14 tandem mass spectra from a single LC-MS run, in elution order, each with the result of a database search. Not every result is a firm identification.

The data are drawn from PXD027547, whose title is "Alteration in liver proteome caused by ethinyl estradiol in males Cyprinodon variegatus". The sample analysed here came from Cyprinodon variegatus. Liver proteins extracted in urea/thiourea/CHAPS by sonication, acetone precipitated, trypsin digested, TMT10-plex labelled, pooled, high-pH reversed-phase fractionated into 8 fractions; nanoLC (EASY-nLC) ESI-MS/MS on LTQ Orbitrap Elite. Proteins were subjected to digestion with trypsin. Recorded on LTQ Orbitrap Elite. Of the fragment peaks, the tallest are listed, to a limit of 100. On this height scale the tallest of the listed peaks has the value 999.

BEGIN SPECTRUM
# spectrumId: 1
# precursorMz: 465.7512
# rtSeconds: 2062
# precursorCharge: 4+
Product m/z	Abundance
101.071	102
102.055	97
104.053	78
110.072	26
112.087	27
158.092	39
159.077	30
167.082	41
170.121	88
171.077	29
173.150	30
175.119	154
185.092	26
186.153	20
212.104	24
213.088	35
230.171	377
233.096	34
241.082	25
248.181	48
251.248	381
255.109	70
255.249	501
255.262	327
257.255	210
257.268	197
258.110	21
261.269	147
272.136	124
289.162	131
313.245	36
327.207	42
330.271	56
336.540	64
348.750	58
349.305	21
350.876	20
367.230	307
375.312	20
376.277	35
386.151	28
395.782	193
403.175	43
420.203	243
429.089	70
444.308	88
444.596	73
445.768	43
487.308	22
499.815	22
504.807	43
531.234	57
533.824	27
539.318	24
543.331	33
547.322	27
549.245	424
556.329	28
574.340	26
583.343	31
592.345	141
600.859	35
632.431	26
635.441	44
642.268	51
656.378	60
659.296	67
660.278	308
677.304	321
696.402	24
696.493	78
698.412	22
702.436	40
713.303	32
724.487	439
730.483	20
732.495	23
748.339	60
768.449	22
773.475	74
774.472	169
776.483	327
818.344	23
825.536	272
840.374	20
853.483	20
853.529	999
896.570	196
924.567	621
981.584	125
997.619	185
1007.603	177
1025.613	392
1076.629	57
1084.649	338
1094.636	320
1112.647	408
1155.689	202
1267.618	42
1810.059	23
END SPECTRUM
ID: [TMT6plex]-HK[TMT6plex]EATSAQEMNR (0.99)
Formula: C71[13C]8H132N22[15N]2O25S
Monoisotopic mass: 1858.9725 Da
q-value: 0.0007
Order not shown by the fragments: none
What each peak is: 853.53 [b3] | 924.57 [b4] | 724.49 [b2] | 549.25 [y4] | 1112.65 [b6] | 1025.61 [b5] | 230.17 [cleaved tag] | 1084.65 [a6] | 677.30 [y5] | 1094.64 [b6-H2O] | 660.28 [y5-NH3] | 367.23 [b1] | 825.54 [a3] | 420.20 [y3] | 896.57 [a4] | 997.62 [a5] | 1007.60 [b5-H2O] | 175.12 [y1] | 592.35 [b7++] | 289.16 [y2] | 272.14 [y2-NH3] | 101.07 [Imm-Q] | 102.06 [Imm-E] | 104.05 [Imm-M] | 696.49 [a2] | 659.30 [y5-H2O] | 656.38 [b8++] | 748.34 [y6] | 531.23 [y4-H2O] | 403.18 [y3-NH3] | 158.09 [y1-NH3] | 583.34 [b7-H2O++] | 159.08 [int. SA] | 112.09 [Imm-R-NH3] | 110.07 [Imm-H] | 818.34 [y7-NH3] | 487.31 [int. K[TMT6plex]E] | 258.11 [int. QE]

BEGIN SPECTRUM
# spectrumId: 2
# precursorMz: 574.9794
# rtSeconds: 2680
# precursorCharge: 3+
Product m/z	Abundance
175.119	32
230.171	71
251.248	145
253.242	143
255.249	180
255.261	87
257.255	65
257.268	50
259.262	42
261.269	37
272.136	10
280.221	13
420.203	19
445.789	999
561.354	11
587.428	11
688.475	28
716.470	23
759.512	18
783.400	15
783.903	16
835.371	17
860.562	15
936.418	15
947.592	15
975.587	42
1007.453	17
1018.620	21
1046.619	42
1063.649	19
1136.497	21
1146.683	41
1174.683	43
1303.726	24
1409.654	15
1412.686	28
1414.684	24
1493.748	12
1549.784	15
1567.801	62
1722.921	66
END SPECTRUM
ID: [TMT6plex]-K[TMT6plex]EATSAQEMNR (0.90)
Formula: C65[13C]8H125N19[15N]2O24S
Monoisotopic mass: 1721.9136 Da
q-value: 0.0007
Order not shown by the fragments: M9-N10
What each peak is: 230.17 [cleaved tag] | 1722.92 [p] | 1174.68 [b7] | 1046.62 [b6] | 975.59 [b5] | 1146.68 [a7] | 175.12 [y1] | 688.48 [a2] | 1303.73 [b8] | 716.47 [b2] | 1136.50 [y10] | 420.20 [y3] | 759.51 [a3] | 1007.45 [y9] | 835.37 [y7] | 947.59 [a5] | 936.42 [y8] | 587.43 [b1] | 272.14 [y2-NH3]

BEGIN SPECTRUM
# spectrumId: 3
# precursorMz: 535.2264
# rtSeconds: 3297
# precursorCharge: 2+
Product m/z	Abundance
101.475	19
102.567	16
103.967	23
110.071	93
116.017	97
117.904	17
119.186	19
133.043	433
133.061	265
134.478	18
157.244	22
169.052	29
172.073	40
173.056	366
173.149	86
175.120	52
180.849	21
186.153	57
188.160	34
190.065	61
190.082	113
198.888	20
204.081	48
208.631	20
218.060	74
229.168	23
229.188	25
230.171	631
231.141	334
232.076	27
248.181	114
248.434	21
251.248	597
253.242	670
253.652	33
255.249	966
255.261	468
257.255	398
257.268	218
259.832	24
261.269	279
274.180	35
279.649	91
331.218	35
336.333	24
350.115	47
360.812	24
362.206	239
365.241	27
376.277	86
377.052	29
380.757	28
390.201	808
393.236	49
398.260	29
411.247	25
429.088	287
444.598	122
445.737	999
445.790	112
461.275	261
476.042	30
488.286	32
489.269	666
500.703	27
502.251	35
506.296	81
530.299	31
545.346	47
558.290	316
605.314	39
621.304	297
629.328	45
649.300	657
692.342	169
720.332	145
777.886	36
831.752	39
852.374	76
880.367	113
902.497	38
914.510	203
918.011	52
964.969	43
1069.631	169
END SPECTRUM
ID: [TMT6plex]-C[Carbamidomethyl]VC[Carbamidomethyl]AC[Carbamidomethyl]GN (0.98)
Formula: C37[13C]4H69N12[15N]O14S3
Monoisotopic mass: 1068.4354 Da
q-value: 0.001
Order not shown by the fragments: none
What each peak is: 390.20 [b1] | 489.27 [b2] | 649.30 [b3] | 230.17 [cleaved tag] | 133.04 [Imm-C(cam)] | 173.06 [y2-NH3] | 621.30 [a3] | 133.06 [y1] | 461.28 [a2] | 362.21 [a1] | 692.34 [a4] | 720.33 [b4] | 190.08 [y2] | 880.37 [b5] | 852.37 [a5] | 350.12 [y3] | 172.07 [y2-H2O]

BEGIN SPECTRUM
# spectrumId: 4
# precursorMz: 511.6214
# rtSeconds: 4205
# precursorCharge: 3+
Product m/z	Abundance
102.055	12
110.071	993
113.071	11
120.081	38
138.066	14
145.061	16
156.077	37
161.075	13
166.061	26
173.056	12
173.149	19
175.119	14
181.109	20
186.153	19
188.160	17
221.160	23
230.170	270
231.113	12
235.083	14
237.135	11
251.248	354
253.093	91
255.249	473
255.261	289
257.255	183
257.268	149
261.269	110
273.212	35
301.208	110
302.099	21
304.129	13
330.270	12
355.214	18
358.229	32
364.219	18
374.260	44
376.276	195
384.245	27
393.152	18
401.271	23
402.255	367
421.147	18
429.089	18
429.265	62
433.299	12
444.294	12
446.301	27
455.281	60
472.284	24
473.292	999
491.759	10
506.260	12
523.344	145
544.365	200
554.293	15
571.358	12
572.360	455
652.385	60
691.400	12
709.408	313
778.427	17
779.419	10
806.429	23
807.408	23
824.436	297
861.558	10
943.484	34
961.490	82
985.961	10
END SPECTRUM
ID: [TMT6plex]-ATAVHN[Deamidated]GEFK[TMT6plex] (0.99)
Formula: C63[13C]8H111N15[15N]2O20
Monoisotopic mass: 1531.8400 Da
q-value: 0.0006
Order not shown by the fragments: N6-G7
What each peak is: 473.29 [b3] | 110.07 [Imm-H] | 572.36 [b4] | 402.26 [b2] | 230.17 [cleaved tag] | 544.37 [a4] | 376.28 [y1] | 523.34 [y2] | 301.21 [b1] | 253.09 [int. HN[Deamidated]] | 961.49 [y6] | 455.28 [b3-H2O] | 652.39 [y3] | 374.26 [a2] | 120.08 [Imm-F] | 273.21 [a1] | 943.48 [y6-H2O] | 384.25 [b2-H2O] | 806.43 [b6-H2O] | 302.10 [int. N[Deamidated]GE] | 355.21 [b5++] | 145.06 [int. N[Deamidated]G-CO] | 102.06 [Imm-E] | 173.06 [int. N[Deamidated]G] | 691.40 [y4-H2O] | 237.14 [int. VH]

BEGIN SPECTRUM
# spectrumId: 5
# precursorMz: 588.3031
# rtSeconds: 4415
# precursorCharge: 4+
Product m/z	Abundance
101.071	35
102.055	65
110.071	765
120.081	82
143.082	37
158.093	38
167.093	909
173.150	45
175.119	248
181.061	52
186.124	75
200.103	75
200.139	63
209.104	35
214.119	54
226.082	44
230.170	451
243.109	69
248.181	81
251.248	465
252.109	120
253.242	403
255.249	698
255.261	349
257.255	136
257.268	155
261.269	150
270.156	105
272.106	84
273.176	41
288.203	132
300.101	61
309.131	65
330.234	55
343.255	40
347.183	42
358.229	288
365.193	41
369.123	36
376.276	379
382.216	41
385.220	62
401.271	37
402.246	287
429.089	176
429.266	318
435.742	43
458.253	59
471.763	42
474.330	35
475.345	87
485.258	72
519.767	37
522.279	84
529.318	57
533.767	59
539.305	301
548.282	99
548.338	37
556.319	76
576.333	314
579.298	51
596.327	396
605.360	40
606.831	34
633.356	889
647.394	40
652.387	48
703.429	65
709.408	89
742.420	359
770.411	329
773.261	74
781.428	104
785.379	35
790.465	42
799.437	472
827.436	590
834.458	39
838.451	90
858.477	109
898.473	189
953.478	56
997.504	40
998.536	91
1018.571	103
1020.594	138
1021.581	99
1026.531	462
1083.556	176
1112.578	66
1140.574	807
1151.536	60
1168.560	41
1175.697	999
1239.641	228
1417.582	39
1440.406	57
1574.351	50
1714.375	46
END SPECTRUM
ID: [TMT6plex]-QAFGH[Carbamidomethyl]AQNVNTDEIHNLR (0.70)
What each peak is: 633.36 [b4] | 1140.57 [b8] | 110.07 [Imm-H] | 827.44 [b5] | 799.44 [a5] | 1026.53 [b7] | 230.17 [cleaved tag] | 429.27 [b2] | 576.33 [b3] | 539.31 [y4] | 358.23 [b1] | 402.25 [y3] | 175.12 [y1] | 1239.64 [b9] | 898.47 [b6] | 288.20 [y2] | 270.16 [y4++] | 781.43 [y6] | 998.54 [a7] | 522.28 [y4-NH3] | 120.08 [Imm-F] | 1112.58 [a8] | 102.06 [Imm-E] | 385.22 [y3-NH3] | 330.23 [a1] | 652.39 [y5] | 382.22 [y6-H2O++] | 365.19 [int. IHN] | 997.50 [y8] | 605.36 [a4] | 158.09 [y1-NH3] | 548.34 [a3] | 401.27 [a2] | 101.07 [Imm-Q] | 785.38 [b12++]

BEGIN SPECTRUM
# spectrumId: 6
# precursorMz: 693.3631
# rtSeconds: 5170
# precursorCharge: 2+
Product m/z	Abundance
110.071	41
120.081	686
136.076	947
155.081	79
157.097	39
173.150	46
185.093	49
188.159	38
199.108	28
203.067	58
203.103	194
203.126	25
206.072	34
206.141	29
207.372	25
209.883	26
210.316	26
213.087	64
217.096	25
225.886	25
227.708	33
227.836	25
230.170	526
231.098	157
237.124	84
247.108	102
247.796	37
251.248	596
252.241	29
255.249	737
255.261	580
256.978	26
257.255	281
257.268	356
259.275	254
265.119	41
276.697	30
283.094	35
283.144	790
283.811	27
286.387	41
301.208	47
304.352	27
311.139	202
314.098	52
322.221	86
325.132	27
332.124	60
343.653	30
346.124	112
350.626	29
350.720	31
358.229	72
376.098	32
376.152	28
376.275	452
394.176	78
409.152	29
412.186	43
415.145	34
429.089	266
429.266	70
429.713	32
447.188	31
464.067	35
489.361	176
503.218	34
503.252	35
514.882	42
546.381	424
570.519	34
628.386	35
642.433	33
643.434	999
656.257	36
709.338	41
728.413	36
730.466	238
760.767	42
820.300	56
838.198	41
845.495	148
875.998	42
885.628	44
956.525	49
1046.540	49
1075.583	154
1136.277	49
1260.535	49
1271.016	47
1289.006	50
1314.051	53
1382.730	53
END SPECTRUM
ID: FYTEDSPGLK[TMT6plex] (0.99)
Formula: C61[13C]4H97N12[15N]O20
Monoisotopic mass: 1384.7077 Da
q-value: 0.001
Order not shown by the fragments: F1-Y2
What each peak is: 643.43 [y4] | 136.08 [Imm-Y] | 283.14 [a2] | 120.08 [Imm-F] | 230.17 [cleaved tag] | 376.28 [y1] | 546.38 [y3] | 730.47 [y5] | 311.14 [b2] | 203.10 [int. TE-CO] | 489.36 [y2] | 231.10 [int. TE] | 1075.58 [y8] | 845.50 [y6] | 346.12 [int. TED] | 247.11 [int. YT-H2O] | 237.12 [int. YT-CO] | 155.08 [int. PG] | 394.18 [b3-H2O] | 213.09 [int. TE-H2O] | 203.07 [int. DS] | 185.09 [int. SP] | 956.53 [y7-H2O] | 412.19 [b3] | 265.12 [int. YT] | 157.10 [int. SP-CO] | 656.26 [b5]

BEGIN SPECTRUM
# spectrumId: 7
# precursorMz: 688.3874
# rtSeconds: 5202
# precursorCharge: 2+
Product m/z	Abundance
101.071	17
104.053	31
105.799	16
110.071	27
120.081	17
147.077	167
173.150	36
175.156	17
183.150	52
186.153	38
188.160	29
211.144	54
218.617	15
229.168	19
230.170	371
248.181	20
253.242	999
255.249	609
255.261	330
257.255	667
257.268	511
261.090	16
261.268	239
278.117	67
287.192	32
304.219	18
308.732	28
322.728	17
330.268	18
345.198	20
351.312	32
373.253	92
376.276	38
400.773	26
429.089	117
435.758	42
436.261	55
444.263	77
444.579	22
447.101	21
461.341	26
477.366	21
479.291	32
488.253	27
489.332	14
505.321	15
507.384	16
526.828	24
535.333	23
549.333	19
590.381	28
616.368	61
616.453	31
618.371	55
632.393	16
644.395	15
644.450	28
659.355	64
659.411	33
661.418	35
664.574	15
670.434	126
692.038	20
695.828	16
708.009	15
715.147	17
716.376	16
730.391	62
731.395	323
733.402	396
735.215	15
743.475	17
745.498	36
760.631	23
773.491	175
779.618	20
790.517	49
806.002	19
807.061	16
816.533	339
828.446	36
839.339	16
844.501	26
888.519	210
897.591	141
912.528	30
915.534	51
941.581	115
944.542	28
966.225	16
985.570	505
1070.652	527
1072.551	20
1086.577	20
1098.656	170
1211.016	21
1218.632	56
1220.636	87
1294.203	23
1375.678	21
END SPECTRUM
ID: [TMT6plex]-GK[TMT6plex]EDPLMQ (0.99)
Formula: C54[13C]8H104N12[15N]2O18S
Monoisotopic mass: 1374.7583 Da
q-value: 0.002
Order not shown by the fragments: none
What each peak is: 985.57 [b5] | 230.17 [cleaved tag] | 888.52 [b4] | 773.49 [b3] | 1098.66 [b6] | 147.08 [y1] | 278.12 [y2] | 435.76 [b4-H2O++] | 745.50 [a3] | 287.19 [b1] | 616.45 [a2] | 104.05 [Imm-M] | 644.45 [b2] | 488.25 [y4] | 1072.55 [y7-NH3] | 101.07 [Imm-Q] | 261.09 [y2-NH3]

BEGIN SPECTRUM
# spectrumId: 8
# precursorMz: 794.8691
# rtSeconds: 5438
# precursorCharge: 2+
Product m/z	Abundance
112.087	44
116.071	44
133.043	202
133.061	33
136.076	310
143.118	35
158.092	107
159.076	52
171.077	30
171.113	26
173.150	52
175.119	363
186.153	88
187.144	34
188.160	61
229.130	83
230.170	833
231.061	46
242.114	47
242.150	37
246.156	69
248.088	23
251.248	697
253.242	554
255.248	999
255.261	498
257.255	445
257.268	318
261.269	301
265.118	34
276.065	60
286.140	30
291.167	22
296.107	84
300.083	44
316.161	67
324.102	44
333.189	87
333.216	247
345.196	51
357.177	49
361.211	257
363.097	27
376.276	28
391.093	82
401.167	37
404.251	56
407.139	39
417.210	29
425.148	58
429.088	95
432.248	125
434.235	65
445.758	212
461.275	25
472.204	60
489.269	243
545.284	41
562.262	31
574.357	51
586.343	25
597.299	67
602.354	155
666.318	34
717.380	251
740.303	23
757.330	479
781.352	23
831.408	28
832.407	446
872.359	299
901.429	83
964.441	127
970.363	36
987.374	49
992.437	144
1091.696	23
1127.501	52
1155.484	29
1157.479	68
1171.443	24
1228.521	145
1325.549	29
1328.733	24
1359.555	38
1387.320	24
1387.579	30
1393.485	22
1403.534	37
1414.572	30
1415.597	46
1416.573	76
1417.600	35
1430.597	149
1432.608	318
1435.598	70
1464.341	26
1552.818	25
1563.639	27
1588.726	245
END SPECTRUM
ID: [TMT6plex]-MAGIDDC[Carbamidomethyl]YTSAR (0.99)
Formula: C62[13C]4H106N17[15N]O23S2
Monoisotopic mass: 1587.7224 Da
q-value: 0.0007
Order not shown by the fragments: none
What each peak is: 230.17 [cleaved tag] | 757.33 [y6] | 832.41 [b6] | 175.12 [y1] | 136.08 [Imm-Y] | 872.36 [y7] | 361.21 [b1] | 717.38 [b5] | 333.22 [a1] | 1588.73 [p] | 489.27 [b3] | 133.04 [Imm-C(cam)] | 602.35 [b4] | 1228.52 [y11] | 992.44 [b7] | 964.44 [a7] | 432.25 [b2] | 158.09 [y1-NH3] | 333.19 [y3] | 229.13 [y2-NH3] | 391.09 [int. DDC[Carbamidomethyl]] | 246.16 [y2] | 1157.48 [y10] | 316.16 [y3-NH3] | 597.30 [y5] | 434.24 [y4] | 425.15 [int. C[Carbamidomethyl]YT] | 404.25 [a2] | 574.36 [a4] | 357.18 [int. AGID] | 112.09 [Imm-R-NH3] | 407.14 [int. C[Carbamidomethyl]YT-H2O] | 401.17 [int. GIDD] | 242.15 [int. AGI] | 970.36 [y8-NH3] | 286.14 [int. GID] | 417.21 [y4-NH3] | 461.28 [a3] | 740.30 [y6-NH3]

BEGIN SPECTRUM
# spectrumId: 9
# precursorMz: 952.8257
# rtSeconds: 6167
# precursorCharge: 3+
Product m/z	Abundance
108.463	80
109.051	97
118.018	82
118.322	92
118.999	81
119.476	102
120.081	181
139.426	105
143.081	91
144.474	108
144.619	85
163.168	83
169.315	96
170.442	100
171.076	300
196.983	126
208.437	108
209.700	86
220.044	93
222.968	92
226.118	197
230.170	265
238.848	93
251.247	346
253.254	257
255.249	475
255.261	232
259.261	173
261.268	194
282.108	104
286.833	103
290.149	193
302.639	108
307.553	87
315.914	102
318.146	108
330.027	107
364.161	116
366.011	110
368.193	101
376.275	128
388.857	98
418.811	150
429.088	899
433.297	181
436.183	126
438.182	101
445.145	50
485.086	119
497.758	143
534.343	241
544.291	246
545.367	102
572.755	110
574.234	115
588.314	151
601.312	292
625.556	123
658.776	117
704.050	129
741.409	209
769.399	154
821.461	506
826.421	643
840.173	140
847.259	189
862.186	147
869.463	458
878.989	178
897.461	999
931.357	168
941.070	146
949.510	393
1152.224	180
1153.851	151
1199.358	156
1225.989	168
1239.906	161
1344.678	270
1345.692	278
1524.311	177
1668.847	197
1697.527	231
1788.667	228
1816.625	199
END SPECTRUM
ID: [TMT6plex]-GEQGPAGAP[Oxidation]GFQGLP[Oxidation]GPQGATGETGK[TMT6plex] (0.25)
What each peak is: 897.46 [b8] | 826.42 [b7] | 821.46 [y6] | 869.46 [a8] | 949.51 [y8] | 601.31 [b4] | 1345.69 [y12 M+1] | 1344.68 [y12] | 230.17 [cleaved tag] | 544.29 [b3] | 534.34 [y3] | 741.41 [a6] | 226.12 [int. GPA] | 433.30 [y2] | 120.08 [Imm-F] | 769.40 [b6] | 376.28 [y1] | 318.15 [int. P[Oxidation]GF]

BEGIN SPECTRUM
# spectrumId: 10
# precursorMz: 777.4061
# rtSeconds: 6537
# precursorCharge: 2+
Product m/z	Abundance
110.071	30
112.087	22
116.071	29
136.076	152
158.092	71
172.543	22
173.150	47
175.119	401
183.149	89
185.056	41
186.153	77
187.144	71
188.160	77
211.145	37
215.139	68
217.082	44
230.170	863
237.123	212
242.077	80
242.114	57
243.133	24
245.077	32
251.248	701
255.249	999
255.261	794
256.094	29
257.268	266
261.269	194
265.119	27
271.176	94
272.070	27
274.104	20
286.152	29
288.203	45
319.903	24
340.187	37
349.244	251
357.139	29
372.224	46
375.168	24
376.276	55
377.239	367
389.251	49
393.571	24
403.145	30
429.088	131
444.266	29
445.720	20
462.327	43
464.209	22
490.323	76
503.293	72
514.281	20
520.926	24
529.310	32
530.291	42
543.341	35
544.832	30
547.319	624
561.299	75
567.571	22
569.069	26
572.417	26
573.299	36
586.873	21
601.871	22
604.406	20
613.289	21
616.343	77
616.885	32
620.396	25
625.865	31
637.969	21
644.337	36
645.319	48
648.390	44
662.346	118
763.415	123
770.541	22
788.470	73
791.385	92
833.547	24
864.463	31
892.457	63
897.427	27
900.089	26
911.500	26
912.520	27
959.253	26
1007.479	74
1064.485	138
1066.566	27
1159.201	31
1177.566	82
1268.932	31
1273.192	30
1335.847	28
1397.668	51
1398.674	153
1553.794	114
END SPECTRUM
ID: [TMT6plex]-FIGTDEN[Deamidated]GTTLR (0.99)
Formula: C64[13C]4H109N16[15N]O24
Monoisotopic mass: 1552.7936 Da
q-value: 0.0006
Order not shown by the fragments: G3-T4, G8-T9
What each peak is: 230.17 [cleaved tag] | 547.32 [y5] | 175.12 [y1] | 377.24 [b1] | 349.24 [a1] | 1064.49 [y10] | 763.42 [b5] | 662.35 [y6] | 1553.79 [p] | 271.18 [y2-NH3] | 791.39 [y7] | 1177.57 [y11] | 490.32 [b2] | 1007.48 [b7] | 158.09 [y1-NH3] | 892.46 [b6] | 389.25 [y3] | 645.32 [y6-NH3] | 372.22 [y3-NH3] | 288.20 [y2] | 648.39 [b4] | 462.33 [a2] | 530.29 [y5-NH3] | 644.34 [y6-H2O] | 529.31 [y5-H2O] | 864.46 [a6] | 403.15 [int. GTDE] | 256.09 [int. GTD-H2O] | 620.40 [a4] | 112.09 [Imm-R-NH3] | 274.10 [int. GTD]

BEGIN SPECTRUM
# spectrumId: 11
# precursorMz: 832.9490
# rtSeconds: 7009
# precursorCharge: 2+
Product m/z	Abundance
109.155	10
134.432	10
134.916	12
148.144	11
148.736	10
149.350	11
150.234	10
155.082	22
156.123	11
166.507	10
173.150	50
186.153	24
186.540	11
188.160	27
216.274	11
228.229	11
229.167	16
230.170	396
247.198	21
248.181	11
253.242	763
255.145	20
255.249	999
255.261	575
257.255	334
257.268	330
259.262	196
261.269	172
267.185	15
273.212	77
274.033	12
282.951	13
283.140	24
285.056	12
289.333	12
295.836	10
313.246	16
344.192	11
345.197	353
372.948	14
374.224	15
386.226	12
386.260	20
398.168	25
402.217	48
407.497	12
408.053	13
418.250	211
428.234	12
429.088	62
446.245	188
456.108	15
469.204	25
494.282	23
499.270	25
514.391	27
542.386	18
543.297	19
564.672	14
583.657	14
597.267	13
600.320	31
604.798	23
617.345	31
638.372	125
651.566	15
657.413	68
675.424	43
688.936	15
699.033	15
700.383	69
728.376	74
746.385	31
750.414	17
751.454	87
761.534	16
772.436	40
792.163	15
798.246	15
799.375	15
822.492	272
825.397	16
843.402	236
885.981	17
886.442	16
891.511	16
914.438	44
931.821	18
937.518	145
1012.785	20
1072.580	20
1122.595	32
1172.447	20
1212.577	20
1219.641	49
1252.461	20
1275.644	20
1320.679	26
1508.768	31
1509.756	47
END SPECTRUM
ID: [TMT6plex]-DTPGQN[Deamidated]ALK[TMT6plex]DF (0.99)
Formula: C68[13C]8H119N15[15N]2O24
Monoisotopic mass: 1663.8823 Da
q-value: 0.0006
Order not shown by the fragments: K9-D10
What each peak is: 230.17 [cleaved tag] | 345.20 [b1] | 822.49 [y5] | 843.40 [b6] | 418.25 [a2] | 446.25 [b2] | 937.52 [y6] | 638.37 [y3] | 751.45 [y4] | 728.38 [b5] | 700.38 [a5] | 657.41 [int. N[Deamidated]ALK[TMT6plex]] | 1219.64 [y9] | 914.44 [b7] | 1122.60 [y8] | 600.32 [b4] | 398.17 [int. PGQN[Deamidated]] | 469.20 [int. PGQN[Deamidated]A] | 283.14 [int. PGQ] | 543.30 [b3] | 542.39 [int. ALK[TMT6plex]] | 750.41 [b10++] | 825.40 [b6-H2O] | 886.44 [a7] | 428.23 [b2-H2O]

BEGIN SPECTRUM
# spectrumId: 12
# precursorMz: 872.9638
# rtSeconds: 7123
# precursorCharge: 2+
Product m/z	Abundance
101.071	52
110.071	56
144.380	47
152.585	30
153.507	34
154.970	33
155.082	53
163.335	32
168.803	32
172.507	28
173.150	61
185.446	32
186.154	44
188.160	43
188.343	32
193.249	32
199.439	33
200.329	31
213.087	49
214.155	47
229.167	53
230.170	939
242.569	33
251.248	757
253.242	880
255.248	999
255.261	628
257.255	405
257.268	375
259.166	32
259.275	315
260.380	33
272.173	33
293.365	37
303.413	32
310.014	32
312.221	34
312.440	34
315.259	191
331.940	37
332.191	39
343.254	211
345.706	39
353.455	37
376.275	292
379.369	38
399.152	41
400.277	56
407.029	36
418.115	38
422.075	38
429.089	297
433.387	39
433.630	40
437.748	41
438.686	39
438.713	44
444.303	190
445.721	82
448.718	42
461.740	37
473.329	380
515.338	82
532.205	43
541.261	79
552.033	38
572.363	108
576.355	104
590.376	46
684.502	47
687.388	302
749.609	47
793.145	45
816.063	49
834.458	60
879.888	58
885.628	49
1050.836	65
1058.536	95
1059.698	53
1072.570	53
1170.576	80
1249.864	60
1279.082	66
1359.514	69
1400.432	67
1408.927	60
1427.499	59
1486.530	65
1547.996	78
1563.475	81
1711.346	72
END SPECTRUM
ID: [TMT6plex]-LTAGN[Deamidated]FYGDAEK[TMT6plex] (0.30)
What each peak is: 230.17 [cleaved tag] | 687.39 [b5] | 376.28 [y1] | 343.25 [b1] | 315.26 [a1] | 444.30 [b2] | 572.36 [b4] | 576.36 [y3] | 1058.54 [y7] | 515.34 [b3] | 834.46 [b6]

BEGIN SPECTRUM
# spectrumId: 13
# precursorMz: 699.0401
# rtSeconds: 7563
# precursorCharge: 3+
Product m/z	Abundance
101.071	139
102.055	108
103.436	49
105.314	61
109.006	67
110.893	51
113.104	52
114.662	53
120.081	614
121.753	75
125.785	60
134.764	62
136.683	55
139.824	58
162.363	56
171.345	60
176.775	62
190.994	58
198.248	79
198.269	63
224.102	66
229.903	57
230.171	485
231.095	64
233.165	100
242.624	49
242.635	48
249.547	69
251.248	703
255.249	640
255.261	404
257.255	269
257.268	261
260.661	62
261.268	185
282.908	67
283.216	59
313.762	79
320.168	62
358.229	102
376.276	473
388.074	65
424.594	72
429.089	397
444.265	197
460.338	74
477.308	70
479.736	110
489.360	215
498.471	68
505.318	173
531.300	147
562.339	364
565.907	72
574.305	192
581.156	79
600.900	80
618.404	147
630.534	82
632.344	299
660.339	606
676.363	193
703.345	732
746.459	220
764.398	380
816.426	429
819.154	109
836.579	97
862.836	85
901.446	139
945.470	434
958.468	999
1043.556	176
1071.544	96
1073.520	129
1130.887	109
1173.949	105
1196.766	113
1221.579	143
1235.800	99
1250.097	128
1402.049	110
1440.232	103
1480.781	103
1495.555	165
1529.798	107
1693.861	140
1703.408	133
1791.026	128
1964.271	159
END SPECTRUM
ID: [TMT6plex]-QSEELEQFQ[Deamidated]QELK[TMT6plex] (0.35); [TMT6plex]-QSEELEQFQQELK[TMT6plex] isolated at M+1 (0.25); [TMT6plex]-QSEELEQ[Deamidated]FQQELK[TMT6plex] (0.25)
What each peak is (top candidate): 703.35 [b4] | 120.08 [Imm-F] | 230.17 [cleaved tag] | 376.28 [y1] | 945.47 [b6] | 816.43 [b5] | 746.46 [y4] | 489.36 [y2] | 574.31 [b3] | 618.40 [y3] | 101.07 [Imm-Q] | 1073.52 [b7] | 102.06 [Imm-E] | 358.23 [b1]

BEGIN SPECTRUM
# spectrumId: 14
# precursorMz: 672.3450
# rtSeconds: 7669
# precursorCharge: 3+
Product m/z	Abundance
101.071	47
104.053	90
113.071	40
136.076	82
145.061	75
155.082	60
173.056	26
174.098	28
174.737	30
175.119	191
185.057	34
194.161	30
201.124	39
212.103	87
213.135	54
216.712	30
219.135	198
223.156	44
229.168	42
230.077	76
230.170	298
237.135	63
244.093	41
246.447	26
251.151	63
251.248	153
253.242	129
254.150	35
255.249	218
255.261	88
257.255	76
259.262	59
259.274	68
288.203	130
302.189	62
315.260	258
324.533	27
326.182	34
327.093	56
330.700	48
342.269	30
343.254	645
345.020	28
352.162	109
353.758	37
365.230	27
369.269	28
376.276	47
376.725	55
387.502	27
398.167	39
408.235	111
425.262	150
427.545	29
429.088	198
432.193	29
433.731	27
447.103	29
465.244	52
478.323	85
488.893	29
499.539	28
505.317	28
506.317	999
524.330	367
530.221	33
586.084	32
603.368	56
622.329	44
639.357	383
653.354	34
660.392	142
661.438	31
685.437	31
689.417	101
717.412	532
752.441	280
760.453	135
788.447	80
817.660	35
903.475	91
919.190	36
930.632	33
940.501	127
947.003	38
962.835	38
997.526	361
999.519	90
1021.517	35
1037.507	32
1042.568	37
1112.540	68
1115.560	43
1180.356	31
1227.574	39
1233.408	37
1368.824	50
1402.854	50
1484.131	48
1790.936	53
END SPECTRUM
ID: [TMT6plex]-IYPGGADN[Deamidated]GGMLDVHLR (0.90)
Formula: C85[13C]4H140N23[15N]O27S
Monoisotopic mass: 2014.0145 Da
Order not shown by the fragments: G10-M11
What each peak is: 506.32 [b2] | 343.25 [b1] | 717.41 [b5] | 639.36 [y5] | 524.33 [y4] | 997.53 [y9] | 230.17 [cleaved tag] | 752.44 [y6] | 315.26 [a1] | 175.12 [y1] | 425.26 [y3] | 660.39 [b4] | 760.45 [a6] | 288.20 [y2] | 940.50 [y8] | 408.24 [y3-NH3] | 352.16 [int. DVH] | 689.42 [a5] | 903.48 [b7] | 104.05 [Imm-M] | 212.10 [int. PGG] | 478.32 [a2] | 136.08 [Imm-Y] | 788.45 [b6] | 230.08 [int. N[Deamidated]GG] | 145.06 [int. N[Deamidated]G-CO] | 251.15 [int. HL] | 237.14 [int. VH] | 155.08 [int. PG] | 603.37 [b3] | 376.73 [y6++] | 213.14 [y3++] | 465.24 [int. LDVH] | 622.33 [y5-NH3] | 223.16 [int. HL-CO] | 244.09 [int. GAD] | 398.17 [int. PGGAD] | 1227.57 [y11] | 433.73 [y7-NH3++] | 173.06 [int. N[Deamidated]G]